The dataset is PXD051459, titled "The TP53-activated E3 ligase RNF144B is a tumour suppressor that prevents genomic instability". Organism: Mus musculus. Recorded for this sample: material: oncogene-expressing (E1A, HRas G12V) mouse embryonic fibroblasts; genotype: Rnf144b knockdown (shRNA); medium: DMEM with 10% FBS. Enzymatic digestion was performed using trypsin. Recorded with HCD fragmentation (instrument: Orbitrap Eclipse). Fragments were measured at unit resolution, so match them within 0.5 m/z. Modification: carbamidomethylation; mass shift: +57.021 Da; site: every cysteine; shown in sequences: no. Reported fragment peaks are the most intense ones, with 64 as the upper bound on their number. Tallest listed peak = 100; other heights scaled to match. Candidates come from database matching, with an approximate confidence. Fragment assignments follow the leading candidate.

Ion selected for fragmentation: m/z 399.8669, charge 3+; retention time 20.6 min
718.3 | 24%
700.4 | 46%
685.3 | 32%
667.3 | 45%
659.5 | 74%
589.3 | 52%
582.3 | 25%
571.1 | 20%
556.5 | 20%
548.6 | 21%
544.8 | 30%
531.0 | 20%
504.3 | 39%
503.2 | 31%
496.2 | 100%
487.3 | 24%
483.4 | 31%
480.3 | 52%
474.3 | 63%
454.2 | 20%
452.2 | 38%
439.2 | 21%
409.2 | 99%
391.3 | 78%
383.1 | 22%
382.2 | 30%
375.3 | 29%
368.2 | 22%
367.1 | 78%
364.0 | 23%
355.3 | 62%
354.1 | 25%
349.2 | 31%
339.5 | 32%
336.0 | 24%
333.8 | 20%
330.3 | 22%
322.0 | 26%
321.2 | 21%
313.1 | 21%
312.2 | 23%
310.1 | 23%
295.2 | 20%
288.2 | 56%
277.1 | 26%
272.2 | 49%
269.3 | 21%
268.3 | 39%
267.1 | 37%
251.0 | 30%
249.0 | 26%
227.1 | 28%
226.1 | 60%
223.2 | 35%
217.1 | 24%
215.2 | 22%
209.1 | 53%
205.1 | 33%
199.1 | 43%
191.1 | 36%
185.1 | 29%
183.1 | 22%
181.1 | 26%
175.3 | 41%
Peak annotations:
y2 288.2
y4 474.3
y5 589.3
y5 2+ 295.2
y6 718.3
y10 2+ 531.0
b2 209.1
b3 310.1
b4 367.1
b5 480.3
b8 2+ 391.3
b8-H2O 2+ 382.2
a2 181.1
b4 isotope 368.2
Ranked matches: {"HATGIEDGELR": "almost certain, 99%"}
Elemental formula: C49H80N16O19 | Calculated monoisotopic mass: 1196.5786 Da | Precursor mass error: +0.3 ppm | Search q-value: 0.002 | Neutral mass: 1196.579 Da